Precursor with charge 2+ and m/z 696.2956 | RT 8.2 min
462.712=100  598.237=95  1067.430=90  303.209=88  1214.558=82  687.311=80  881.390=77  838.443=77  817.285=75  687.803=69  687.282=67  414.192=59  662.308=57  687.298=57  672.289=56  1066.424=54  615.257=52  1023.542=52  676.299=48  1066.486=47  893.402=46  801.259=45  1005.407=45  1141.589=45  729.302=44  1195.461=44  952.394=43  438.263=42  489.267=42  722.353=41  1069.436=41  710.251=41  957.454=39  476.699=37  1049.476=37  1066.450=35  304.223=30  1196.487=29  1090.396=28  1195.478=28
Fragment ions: y2 at 303.209 | y10++ at 598.237 | b6 at 615.257 | y5 at 662.308 | parent-H2O++ at 687.298 | parent-H2O++ iso1 at 687.803 | y9 at 1066.424 | y10 at 1195.478 | y10 iso1 at 1196.487
Candidates, best first:
1. PVEDSSDEDDKR, 0.70
2. none of these, 0.30

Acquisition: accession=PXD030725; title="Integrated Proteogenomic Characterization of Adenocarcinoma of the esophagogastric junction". The sample was prepared from Homo sapiens. Conditions of this sample: material: esophagogastric junction tissue. Enzyme used for proteolysis: trypsin. Data acquired on autoflex.